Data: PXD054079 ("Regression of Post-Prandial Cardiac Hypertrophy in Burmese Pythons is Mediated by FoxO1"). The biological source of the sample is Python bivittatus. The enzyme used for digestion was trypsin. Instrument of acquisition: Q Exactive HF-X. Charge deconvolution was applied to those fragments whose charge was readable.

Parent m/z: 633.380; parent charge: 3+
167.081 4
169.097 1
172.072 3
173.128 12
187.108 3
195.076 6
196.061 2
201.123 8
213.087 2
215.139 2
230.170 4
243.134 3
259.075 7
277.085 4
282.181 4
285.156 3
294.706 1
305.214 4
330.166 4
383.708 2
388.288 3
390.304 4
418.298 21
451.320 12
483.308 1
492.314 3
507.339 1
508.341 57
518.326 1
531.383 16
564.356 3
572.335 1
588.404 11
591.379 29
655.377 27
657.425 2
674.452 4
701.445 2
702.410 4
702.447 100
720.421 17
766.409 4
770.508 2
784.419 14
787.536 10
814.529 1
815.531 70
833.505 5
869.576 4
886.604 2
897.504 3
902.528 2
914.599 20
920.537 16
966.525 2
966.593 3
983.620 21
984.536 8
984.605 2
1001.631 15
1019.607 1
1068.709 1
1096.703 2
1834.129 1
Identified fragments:
ion	m/z
VS-H2O internal	169.097
GN internal	172.072
SL-CO internal	173.128
VS internal	187.108
SL internal	201.123
LE-CO internal	215.139
LE internal	243.134
EM[Oxidation]-H2O internal	259.075
EM[Oxidation] internal	277.085
LGN internal	285.156
cleaved tag	305.214
SLE internal	330.166
y4-H2O++	383.708
a1	390.304
b1	418.298
y1	451.320
y2	508.341
b2	531.383
b3	588.404
y3-CH4SO	591.379
y3	655.377
a4	674.452
b4	702.447
y4-CH4SO	720.421
y4-H2O	766.409
y4	784.419
a5	787.536
b5	815.531
y5-CH4SO	833.505
a6	886.604
y5	897.504
b6	914.599
y6-CH4SO	920.537
y6-H2O	966.525
b7-H2O	983.620
y6	984.536
b7-NH3	984.605
b7	1001.631
y7-CH4SO	1019.607
b8-H2O	1096.703
Matches:
* [TMTpro]-ILGNLVSLEM[Oxidation]GK[TMTpro], 99%
Chemical formula: C72[13C]14H150N16[15N]4O24S | Intensity explained: 90% | Cleavages seen: 11 of 11 | Protein's organism: Python bivittatus | Precursor neutral mass: 1897.118 Da